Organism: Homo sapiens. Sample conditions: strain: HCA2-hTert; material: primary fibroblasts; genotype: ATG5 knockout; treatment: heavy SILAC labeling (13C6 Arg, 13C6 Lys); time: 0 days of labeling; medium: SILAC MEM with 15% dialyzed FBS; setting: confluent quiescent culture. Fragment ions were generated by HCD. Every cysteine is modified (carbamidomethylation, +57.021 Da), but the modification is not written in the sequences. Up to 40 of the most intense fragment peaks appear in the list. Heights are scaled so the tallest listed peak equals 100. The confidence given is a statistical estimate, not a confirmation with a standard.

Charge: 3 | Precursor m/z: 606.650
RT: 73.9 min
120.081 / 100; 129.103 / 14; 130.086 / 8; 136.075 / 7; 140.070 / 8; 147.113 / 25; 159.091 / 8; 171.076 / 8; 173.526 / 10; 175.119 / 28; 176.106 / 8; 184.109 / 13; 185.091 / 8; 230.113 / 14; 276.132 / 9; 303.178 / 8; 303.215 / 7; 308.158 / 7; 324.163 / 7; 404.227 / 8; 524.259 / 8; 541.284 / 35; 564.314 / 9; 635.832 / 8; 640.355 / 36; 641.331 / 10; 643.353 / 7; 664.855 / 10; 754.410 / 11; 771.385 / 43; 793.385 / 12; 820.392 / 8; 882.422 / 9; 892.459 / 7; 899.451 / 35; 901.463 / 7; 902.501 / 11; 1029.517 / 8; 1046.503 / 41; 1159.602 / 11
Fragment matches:
ion	m/z
y1 +R	175.12
y2 +Q	303.18
y3 +T	404.23
y4 +H	541.28
y5 +V	640.36
y6 +M	771.39
y7 +Q	899.45
y9 +LF	1159.60
b2 +QT	230.11
y4-NH3	524.26
y7-NH3	882.42
b6-H2O	641.33
b7-H2O	754.41
int FQ	276.13
immonium F	120.08
Match: QTLSTQLFQMVHTQR
Reliability: confident, 99%
Modifications: none | Chemical formula: C78H128N24O24S | Calculated monoisotopic mass: 1816.9254 Da | Bonds covered: 9 of 14 | Protein: Arfaptin-1 (ARFIP1, P53367) | Protein positions: 180-194 | Protein's organism: Homo sapiens | Precursor neutral mass: 1816.928 Da | Stretches of unproven order: Q1-T2, L3-Q6, L7-F8